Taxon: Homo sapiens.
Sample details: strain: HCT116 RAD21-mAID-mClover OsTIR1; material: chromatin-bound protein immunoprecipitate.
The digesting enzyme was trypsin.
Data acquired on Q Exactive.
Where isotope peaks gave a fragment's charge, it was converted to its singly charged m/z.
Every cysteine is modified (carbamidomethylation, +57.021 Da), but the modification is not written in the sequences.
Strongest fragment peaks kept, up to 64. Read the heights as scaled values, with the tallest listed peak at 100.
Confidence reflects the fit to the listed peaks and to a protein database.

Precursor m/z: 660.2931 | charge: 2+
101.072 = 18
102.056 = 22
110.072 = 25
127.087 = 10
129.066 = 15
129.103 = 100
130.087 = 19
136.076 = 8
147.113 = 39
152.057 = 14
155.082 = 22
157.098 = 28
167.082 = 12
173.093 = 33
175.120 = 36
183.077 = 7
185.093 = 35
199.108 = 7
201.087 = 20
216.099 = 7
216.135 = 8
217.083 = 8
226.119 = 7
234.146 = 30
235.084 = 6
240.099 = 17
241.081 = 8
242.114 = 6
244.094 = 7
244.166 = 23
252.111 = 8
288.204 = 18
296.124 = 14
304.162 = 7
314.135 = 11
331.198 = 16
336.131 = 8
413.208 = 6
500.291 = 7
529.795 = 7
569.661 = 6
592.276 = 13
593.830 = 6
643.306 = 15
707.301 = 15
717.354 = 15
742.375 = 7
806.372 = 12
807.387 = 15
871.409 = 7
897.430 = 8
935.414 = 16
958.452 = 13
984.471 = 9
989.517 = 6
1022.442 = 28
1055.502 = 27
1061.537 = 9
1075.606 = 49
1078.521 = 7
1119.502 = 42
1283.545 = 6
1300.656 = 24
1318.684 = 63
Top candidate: AEPSEVDM(ox)NSPK
Match confidence: 0.99
Calculated mass: 1318.5711 Da; Matched intensity: 44%; Order not fixed by the main ion series: A1-E2, M8-N9
Peak identities: 129.103 y1-18 | 1119.502 y10 | 147.113 y1 | 173.093 a2 | 1022.442 y9 | 1055.502 y10-64 | 244.166 y2 | 102.056 imm(E) | 201.087 b2 | 130.087 y1-17 | 935.414 y8 | 331.198 y3 | 643.306 y6-64 | 707.301 y6 | 296.124 int(EPS-18) | 592.276 y5 | 958.452 y9-64 | 806.372 y7 | 314.135 int(EPS) | 183.077 b2-18 | 742.375 y7-64